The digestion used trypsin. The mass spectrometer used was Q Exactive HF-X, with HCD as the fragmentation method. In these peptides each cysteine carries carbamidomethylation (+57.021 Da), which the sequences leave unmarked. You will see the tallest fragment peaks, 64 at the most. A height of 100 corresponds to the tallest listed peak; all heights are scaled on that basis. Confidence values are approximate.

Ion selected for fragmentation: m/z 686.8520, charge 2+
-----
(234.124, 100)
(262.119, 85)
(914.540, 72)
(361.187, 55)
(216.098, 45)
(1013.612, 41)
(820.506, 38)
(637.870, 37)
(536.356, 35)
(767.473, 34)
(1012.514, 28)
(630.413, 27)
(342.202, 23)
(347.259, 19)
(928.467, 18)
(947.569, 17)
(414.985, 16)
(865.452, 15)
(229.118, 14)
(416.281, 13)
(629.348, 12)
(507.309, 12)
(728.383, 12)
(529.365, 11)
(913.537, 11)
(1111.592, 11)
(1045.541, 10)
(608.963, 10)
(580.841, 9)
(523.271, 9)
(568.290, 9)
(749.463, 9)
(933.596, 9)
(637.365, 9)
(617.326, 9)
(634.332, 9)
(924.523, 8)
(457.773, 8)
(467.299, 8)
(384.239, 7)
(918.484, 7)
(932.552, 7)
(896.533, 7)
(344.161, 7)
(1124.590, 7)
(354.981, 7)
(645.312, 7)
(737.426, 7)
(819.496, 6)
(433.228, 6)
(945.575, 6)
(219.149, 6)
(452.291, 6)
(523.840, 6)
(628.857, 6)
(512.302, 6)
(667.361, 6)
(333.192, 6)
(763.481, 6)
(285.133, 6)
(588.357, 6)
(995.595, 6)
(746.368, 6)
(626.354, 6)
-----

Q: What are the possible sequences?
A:
1) NFVFHTLS[Phospho]PVK[Label:2H(4)] - 95%

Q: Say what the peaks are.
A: 234.124 -> a2+ | 262.119 -> b2+ | 285.133 -> int FH | 333.192 -> a3+ | 344.161 -> b3-NH3+ | 347.259 -> y3+ | 361.187 -> b3+ | 384.239 -> y7-H3PO4++ | 416.281 -> y4-H3PO4+ | 433.228 -> y7++ | 457.773 -> y8-H3PO4++ | 507.309 -> y9-H3PO4++ | 529.365 -> y5-H3PO4+ | 580.841 -> y10-H3PO4++ | 630.413 -> y6-H3PO4+ | 637.870 -> prec-H3PO4++ | 645.312 -> b5+ | 728.383 -> y6+ | 746.368 -> b6+ | 767.473 -> y7-H3PO4+ | 865.452 -> y7+ | 914.540 -> y8-H3PO4+ | 928.467 -> b8-H3PO4+ | 1012.514 -> y8+ | 1013.612 -> y9-H3PO4+ | 1111.592 -> y9+ | 1124.590 -> b10-H3PO4+